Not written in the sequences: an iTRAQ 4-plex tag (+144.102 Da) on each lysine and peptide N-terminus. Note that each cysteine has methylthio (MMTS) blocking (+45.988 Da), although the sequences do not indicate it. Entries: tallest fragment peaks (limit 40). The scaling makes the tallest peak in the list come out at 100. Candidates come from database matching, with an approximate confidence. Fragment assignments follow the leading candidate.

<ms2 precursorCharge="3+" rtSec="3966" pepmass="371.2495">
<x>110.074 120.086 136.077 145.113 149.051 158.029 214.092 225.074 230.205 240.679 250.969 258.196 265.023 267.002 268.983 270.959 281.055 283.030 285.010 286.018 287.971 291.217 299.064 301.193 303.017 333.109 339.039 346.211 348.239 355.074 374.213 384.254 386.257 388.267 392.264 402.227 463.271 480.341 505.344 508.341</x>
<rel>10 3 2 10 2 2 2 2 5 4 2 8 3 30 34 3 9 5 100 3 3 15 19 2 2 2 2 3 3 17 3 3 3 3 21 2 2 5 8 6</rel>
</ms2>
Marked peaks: 291.217 = y1, 392.264 = y2, 258.196 = b1, 508.341 = b3, 480.341 = a3, 110.074 = imm H, 145.113 = intact tag
Candidate: LLHVITK
Reliability: 0.99
Calculated monoisotopic mass: 1110.7368 Da
Precursor error: -9.1 ppm
Backbone bonds with an ion: 4 of 6
Source protein: 1-deoxy-D-xylulose-5-phosphate synthase (dxs, A0A2W1KL12)
Protein positions: 271-277
Protein's organism: Acidithiobacillus ferrooxidans
Stretches of unproven order: L2-H3, V4-I5

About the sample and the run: The sample derives from Acidithiobacillus ferrooxidans ATCC 53993. Sample conditions: strain: ATCC 53993; material: cells; itraq mix: control (114), adapted to 100 mM CdSO4 (115), 60 min shock in 75 mM CdSO4 (116). Digest: trypsin. Instrument = TripleTOF 5600.